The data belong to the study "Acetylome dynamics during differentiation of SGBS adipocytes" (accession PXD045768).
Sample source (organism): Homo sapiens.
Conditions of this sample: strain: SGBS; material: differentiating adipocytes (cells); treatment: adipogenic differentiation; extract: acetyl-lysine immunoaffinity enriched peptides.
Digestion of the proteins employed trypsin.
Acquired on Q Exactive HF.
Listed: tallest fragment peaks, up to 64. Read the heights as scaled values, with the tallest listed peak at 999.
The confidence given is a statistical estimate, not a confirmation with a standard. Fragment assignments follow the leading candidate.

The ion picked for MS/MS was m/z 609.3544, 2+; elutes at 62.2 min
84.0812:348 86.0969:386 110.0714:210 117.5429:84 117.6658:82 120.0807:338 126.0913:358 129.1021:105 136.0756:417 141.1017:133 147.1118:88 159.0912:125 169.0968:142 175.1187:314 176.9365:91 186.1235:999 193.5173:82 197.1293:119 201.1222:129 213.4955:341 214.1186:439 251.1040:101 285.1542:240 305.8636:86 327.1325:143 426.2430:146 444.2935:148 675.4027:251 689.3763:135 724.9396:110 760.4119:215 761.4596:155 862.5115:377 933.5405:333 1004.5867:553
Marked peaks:
m/z 175.12: y1 +R
m/z 444.29: y4 +GIV
m/z 761.46: y6 +FK[Acetyl]
m/z 862.51: y7 +T
m/z 933.54: y8 +A
m/z 1004.59: y9 +A
m/z 214.12: b2 +NV
m/z 285.15: b3 +A
m/z 186.12: a2
m/z 86.10: imm. L/I
m/z 120.08: imm. F
m/z 126.09: imm. K(ac)-NH3
Suggested sequence: NVAATFK[Acetyl]GIVR
Probability: 0.99
Lower-ranked matches: nothing close
Chemical formula: C55H92N16O15
Calculated monoisotopic mass: 1216.6928 Da
Backbone bonds with an ion: 6 of 10
Specificity: one end was not made by the enzyme
Order not fixed by the main ion series: N1-V2, F6-K7, G8-V10